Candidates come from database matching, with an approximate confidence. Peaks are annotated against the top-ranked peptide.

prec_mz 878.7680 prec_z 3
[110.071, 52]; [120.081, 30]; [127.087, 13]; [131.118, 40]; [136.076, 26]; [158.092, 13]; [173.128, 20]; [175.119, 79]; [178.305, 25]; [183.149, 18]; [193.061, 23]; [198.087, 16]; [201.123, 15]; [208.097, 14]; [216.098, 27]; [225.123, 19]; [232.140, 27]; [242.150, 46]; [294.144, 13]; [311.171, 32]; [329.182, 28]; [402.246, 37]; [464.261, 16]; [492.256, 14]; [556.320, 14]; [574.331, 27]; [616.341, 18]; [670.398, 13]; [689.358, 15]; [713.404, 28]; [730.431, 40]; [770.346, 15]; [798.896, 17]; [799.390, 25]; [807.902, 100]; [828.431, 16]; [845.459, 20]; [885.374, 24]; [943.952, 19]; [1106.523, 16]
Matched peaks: 175.119 [y1 +R], 730.431 [y7], 845.459 [y8 +D], 807.902 [y15(2+)], 242.150 [b2 +LQ], 329.182 [b3 +S], 158.092 [y1-NH3], 713.404 [y7-NH3], 828.431 [y8-NH3], 1106.523 [y10-NH3], 798.896 [y15-H2O(2+)], 799.390 [y15-NH3(2+)], 225.123 [b2-NH3], 311.171 [b3-H2O], 173.128 [internal SL-CO], 198.087 [internal QS-H2O], 201.123 [internal SL], 216.098 [internal QS], 492.256 [internal PLSGH], 110.071 [H immonium], 120.081 [F immonium], 136.076 [Y immonium]
Best hit: LQSLSQTFDPLSGHYDDGGVSVRR
Match probability: 90%
Mods: none
Monoisotopic mass: 2633.2834 Da
Precursor mass error: -0.5 ppm
Intensity explained: 65%
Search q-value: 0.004
Protein match: Tyrosinase copper-binding domain-containing protein (O3P69_015327, A0AAW0T520)
Residues whose order the peaks leave open: L1-Q2, L4-D9, P10-D16, G18-R23

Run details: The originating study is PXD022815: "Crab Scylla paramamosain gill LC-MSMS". Sample from Scylla paramamosain. Protease for the digest: trypsin. Setup: Orbitrap Fusion Lumos, HCD.